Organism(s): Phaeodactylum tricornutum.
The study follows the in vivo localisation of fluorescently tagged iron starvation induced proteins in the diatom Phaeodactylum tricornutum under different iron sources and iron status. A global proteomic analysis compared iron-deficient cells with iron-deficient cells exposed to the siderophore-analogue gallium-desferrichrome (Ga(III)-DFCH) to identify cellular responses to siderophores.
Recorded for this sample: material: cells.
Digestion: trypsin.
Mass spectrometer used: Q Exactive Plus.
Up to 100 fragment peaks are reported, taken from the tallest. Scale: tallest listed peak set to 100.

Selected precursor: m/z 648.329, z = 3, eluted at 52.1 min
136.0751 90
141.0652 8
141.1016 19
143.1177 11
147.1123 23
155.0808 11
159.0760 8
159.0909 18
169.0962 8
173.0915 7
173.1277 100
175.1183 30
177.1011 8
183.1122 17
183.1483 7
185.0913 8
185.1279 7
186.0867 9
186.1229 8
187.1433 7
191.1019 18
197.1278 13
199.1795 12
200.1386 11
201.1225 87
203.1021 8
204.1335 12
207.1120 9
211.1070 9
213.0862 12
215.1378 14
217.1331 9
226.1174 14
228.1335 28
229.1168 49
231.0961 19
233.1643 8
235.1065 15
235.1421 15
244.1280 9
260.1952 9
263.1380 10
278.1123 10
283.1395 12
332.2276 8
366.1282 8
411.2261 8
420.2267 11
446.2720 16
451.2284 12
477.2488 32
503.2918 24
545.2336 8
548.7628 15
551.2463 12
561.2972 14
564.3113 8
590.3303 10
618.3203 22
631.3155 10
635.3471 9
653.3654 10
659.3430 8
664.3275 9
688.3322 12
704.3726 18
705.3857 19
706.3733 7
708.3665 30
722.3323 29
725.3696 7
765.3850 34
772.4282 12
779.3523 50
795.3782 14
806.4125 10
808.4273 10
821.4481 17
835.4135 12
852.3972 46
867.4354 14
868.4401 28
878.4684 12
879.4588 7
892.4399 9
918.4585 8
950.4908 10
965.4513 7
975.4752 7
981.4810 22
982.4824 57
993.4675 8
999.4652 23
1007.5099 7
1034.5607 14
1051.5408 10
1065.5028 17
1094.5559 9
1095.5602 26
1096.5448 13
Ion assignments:
- imm(Y), 136.0751
- y1, 147.1123
- b1, 186.1229
- int. SYD, 366.1282
- y7^2, 411.2261
- y4, 446.2720
- b4, 551.2463
- y5, 561.2972
- y11-H2O^2, 631.3155
- b5, 664.3275
- y6, 708.3665
- b6, 779.3523
- y7, 821.4481
- b7, 892.4399
- y8, 950.4908
- b8-H2O, 975.4752
- y9, 1051.5408
Peptide candidates:
#1 [Carbamidomethyl]-KSYDLDITEIFDGNKK: 55%
#2 K[Carbamidomethyl]SYDLDITEIFDGNKK: 35%
The site of the modification is ambiguous.
Observed mass: 1941.965 Da